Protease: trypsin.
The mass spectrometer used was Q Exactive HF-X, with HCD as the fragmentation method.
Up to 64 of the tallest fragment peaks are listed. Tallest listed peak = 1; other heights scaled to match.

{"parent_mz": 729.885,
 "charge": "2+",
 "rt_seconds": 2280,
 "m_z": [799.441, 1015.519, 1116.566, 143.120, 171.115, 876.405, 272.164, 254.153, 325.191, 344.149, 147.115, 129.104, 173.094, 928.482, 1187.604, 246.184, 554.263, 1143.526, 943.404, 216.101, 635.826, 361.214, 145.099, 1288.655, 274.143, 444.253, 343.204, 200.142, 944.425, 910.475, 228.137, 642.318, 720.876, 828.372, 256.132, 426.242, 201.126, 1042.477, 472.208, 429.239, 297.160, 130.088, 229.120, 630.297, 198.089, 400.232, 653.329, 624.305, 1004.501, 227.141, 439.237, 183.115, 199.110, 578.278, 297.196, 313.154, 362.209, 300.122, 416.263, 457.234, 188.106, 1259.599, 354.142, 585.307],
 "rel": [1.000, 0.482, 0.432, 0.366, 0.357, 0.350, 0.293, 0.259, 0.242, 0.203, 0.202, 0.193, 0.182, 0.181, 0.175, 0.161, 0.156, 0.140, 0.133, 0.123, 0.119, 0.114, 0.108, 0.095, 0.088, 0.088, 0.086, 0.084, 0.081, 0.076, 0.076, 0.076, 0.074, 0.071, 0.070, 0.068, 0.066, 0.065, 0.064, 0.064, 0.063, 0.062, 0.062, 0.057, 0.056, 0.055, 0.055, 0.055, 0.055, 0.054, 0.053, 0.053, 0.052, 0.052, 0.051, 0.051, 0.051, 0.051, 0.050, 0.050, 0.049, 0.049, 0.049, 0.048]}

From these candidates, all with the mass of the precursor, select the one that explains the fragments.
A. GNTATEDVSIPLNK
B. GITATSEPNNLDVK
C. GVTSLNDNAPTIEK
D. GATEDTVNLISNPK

B.

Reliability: very high, 99%
Identified fragments: 147.115: y1 | 246.184: y2 | 361.214: y3 | 799.441: y7 | 928.482: y8 | 1015.519: y9 | 1116.566: y10 | 1187.604: y11 | 1288.655: y12 | 171.115: b2 | 272.164: b3 | 343.204: b4 | 444.253: b5 | 129.104: y1-H2O | 130.088: y1-NH3 | 910.475: y8-H2O | 635.826: y12-H2O^2 | 254.153: b3-H2O | 325.191: b4-H2O | 426.242: b5-H2O | 642.318: b7-H2O | 143.120: a2 | 720.876: precursor-H2O^2 | 145.099: internal TA-CO | 173.094: internal TA | 200.142: internal NL-CO | 201.126: internal LD-CO | 228.137: internal NL | 229.120: internal LD | 256.132: internal TAT-H2O | 274.143: internal TAT | 439.237: internal PNNL | 554.263: internal PNNLD | 653.329: internal PNNLDV
Probably mixed in: NTVTVDSYGSGMAR (2+), giving 216.101: b2 | 578.278: y6 | 828.372: y8 | 943.404: y9 | 1042.477: y10 | 1143.526: y11